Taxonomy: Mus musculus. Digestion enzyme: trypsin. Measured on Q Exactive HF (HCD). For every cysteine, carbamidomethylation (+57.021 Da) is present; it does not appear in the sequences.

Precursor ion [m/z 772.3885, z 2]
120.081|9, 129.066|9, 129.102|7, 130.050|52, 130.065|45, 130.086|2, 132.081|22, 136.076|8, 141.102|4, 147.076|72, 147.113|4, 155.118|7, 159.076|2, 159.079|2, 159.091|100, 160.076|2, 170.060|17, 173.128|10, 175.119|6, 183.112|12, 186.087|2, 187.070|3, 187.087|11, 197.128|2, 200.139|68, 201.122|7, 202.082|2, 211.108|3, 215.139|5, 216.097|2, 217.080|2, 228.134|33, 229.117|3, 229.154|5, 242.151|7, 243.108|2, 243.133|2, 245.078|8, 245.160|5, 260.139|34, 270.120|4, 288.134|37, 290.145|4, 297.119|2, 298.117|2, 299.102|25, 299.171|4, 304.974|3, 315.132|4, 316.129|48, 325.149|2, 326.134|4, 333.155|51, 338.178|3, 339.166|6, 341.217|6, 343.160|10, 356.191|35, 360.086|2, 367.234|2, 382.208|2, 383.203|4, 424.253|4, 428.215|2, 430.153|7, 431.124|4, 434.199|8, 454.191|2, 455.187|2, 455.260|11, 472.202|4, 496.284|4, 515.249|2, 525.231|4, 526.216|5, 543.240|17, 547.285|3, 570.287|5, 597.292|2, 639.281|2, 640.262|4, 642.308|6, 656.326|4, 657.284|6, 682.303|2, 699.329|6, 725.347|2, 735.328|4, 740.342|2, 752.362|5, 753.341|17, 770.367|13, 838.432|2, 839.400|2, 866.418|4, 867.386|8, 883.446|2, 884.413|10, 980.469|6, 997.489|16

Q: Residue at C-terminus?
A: Glutamine, symbol Q.

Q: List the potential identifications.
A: NIQVDEANLLTWQ (prob. 99%)

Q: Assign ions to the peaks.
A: y1 = 147.076, y2 = 333.155, y3 = 434.199, y4 = 547.285, b2 = 228.134, b3 = 356.191, b4 = 455.260, b5 = 570.287, b6 = 699.329, b7 = 770.367, b8 = 884.413, b9 = 997.489, y1-H2O = 129.066, y1-NH3 = 130.050, y2-NH3 = 316.129, b2-NH3 = 211.108, b3-H2O = 338.178, b3-NH3 = 339.166, b6-NH3 = 682.303, b7-H2O = 752.362, b7-NH3 = 753.341, b8-NH3 = 867.386, b9-NH3 = 980.469, a2 = 200.139, internal-AN = 186.087, internal-LT-H2O = 197.128, internal-LT = 215.139, internal-DE-CO = 217.080, internal-IQ = 242.151, internal-DE = 245.078, internal-TW-CO = 260.139, internal-TW = 288.134, internal-EAN-H2O = 297.119, internal-ANL = 299.171, internal-EAN = 315.132, internal-IQV = 341.217, internal-QVD = 343.160, internal-EANL = 428.215, internal-DEAN = 430.153, internal-QVDE = 472.202, Imm-W = 159.091

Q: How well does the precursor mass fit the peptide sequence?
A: Expected m/z 772.3912; deviation -3.5 ppm.

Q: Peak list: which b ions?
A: b2, b3, b4, b5, b6, b7, b8 and b9.

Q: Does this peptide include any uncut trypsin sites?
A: Zero.